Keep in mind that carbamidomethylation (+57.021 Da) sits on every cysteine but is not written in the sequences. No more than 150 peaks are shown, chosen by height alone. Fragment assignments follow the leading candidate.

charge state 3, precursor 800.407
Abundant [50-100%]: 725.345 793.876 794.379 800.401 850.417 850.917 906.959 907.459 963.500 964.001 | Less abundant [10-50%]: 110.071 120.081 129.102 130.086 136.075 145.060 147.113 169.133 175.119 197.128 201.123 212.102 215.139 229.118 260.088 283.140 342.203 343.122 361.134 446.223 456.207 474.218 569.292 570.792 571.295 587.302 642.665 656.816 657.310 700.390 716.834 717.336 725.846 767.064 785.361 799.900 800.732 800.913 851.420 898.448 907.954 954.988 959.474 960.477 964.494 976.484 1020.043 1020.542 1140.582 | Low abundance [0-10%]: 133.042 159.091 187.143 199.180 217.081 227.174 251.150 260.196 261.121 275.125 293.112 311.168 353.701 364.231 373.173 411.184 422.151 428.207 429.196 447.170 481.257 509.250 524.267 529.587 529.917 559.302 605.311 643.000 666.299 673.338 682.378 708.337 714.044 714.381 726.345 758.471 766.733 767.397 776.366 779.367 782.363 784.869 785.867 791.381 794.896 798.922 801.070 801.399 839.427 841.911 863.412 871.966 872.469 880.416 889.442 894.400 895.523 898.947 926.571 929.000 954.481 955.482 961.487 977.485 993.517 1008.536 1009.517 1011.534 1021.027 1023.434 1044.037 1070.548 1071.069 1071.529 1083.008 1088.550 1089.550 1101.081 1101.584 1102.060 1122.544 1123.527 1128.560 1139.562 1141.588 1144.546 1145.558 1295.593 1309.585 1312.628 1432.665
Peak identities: imm. H = 110.071, imm. F = 120.081, b(2) = 145.060, y(1) = 175.119, internal TL-CO = 187.143, internal TL-H2O = 197.128, internal LL-CO = 199.180, internal EV-CO = 201.123, internal TL = 215.139, internal DT = 217.081, internal LL = 227.174, internal EV = 229.118, internal LH = 251.150, b(3) = 260.088, internal HH = 275.125, b(4)-H2O = 343.122, y(5)++ = 353.701, b(4) = 361.134, internal LLH = 364.231, internal AEEV = 429.196, a(5) = 446.223, internal HHGD = 447.170, b(5)-H2O = 456.207, b(5) = 474.218, b(6)-H2O = 569.292, y(9)++ = 570.792, y(9)++ iso1 = 571.295, b(6) = 587.302, y(11)++ = 656.816, b(7)-H2O = 682.378, b(7) = 700.390, y(18)+++ = 714.044, y(18)+++ iso1 = 714.381, y(12)-NH3++ = 716.834, y(12)-NH3++ iso1 = 717.336, y(12)++ = 725.345, y(12)++ iso1 = 725.846, y(12)++ iso2 = 726.345, y(13)-H2O++ = 784.869, y(13)-NH3++ = 785.361, y(13)-NH3++ iso1 = 785.867, y(13)++ = 793.876, y(13)++ iso1 = 794.379, y(14)-NH3++ = 841.911, y(14)++ = 850.417, y(14)++ iso1 = 850.917, y(14)++ iso2 = 851.420, y(15)-NH3++ = 898.448, y(15)-NH3++ iso1 = 898.947, y(15)++ = 906.959, y(15)++ iso1 = 907.459, y(15)++ iso2 = 907.954, y(16)-NH3++ = 954.988, y(16)-NH3++ iso1 = 955.482, y(16)++ = 963.500, y(16)++ iso1 = 964.001, y(16)++ iso2 = 964.494, y(8)-NH3 = 976.484, y(8)-NH3 iso1 = 977.485, y(8) = 993.517, y(17)-NH3++ = 1011.534, y(17)++ = 1020.043, y(17)++ iso1 = 1020.542, y(9) = 1140.582, y(9) iso1 = 1141.588, y(11)-NH3 = 1295.593, y(11) = 1312.628, y(12)-NH3 = 1432.665
Potential peptides:
* SGDTLLLLHHGDFSAEEVFRR - 99%
Chemical formula: C106H163N31O33
Calculated mass: 2398.2030 Da
Cleavages seen: 13 of 20
Protein's organism: Mus musculus
Observed mass: 2398.199 Da

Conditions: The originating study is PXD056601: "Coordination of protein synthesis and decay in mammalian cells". Taxon: Mus musculus. Digest: trypsin. The measurements used Orbitrap Exploris 480 as the mass spectrometer and HCD for fragmentation.